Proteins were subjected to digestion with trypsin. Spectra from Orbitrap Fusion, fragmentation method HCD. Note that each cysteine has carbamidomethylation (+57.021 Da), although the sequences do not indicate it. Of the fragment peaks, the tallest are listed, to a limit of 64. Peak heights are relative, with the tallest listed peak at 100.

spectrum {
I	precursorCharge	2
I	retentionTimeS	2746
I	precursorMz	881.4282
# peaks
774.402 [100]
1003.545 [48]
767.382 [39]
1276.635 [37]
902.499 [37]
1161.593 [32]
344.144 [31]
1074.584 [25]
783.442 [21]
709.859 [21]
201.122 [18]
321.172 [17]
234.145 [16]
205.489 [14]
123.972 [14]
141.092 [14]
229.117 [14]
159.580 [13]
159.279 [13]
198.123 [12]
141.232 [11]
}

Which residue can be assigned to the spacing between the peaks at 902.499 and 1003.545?
The peaks are 101.046 apart, matching threonine (T) with residue mass 101.048.

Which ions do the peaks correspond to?
a2 = 201.122, b2 = 229.117, y2 = 234.145, y3 = 321.172, b3 = 344.144, y14++ = 709.859, y15++ = 767.382, y7 = 774.402, y8 = 902.499, y9 = 1003.545, y10 = 1074.584, y11 = 1161.593, y12 = 1276.635

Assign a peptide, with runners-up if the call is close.
VEDAADSATKPENLSSK
ID confidence: very strong